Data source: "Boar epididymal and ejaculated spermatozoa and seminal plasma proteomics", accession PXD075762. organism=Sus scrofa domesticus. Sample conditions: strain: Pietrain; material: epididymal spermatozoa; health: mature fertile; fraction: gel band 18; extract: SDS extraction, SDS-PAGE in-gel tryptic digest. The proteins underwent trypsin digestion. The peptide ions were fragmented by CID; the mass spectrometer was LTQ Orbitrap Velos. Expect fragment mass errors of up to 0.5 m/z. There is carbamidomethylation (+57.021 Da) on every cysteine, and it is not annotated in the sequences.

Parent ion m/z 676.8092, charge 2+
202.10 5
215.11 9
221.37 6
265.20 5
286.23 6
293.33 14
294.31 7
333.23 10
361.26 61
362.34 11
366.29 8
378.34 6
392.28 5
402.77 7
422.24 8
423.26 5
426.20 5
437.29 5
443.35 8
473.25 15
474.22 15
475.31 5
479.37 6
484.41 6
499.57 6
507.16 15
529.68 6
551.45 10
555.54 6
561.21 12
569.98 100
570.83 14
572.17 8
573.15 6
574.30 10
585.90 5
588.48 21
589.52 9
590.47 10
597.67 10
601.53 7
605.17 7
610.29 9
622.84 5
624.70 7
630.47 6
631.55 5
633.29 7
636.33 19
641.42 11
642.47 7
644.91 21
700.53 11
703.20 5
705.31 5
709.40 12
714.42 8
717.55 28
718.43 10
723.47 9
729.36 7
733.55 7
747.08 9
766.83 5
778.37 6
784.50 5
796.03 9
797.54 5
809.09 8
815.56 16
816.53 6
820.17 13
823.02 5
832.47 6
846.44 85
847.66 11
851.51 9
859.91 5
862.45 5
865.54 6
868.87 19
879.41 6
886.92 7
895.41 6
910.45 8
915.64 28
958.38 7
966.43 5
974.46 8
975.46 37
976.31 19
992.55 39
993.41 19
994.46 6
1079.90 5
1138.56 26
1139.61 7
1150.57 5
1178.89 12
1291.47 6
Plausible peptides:
1. DVYEEENIWR: near certain, 99%
Modified residues: none
Formula: C60H85N15O21
Precursor mass error: -0.4 ppm
Precursor neutral mass: 1351.604 Da
Termini: one end was not made by the enzyme
Order taken from the database: D1-V2, W9-R10
Matched peaks:
y2	361.26
y4	588.48
y5	717.55
y6	846.44
y7	975.46
y8	1138.56
y8²⁺	569.98
b2	215.11
b3	378.34
b4	507.16
b5	636.33
b7	879.41
b8	992.55
b7-NH3	862.45
b8-H2O	974.46
a9	1150.57
y2 isotope	362.34
y4 isotope	589.52
y5 isotope	718.43
y7 isotope	976.31
b8 isotope	993.41
y8 isotope	1139.61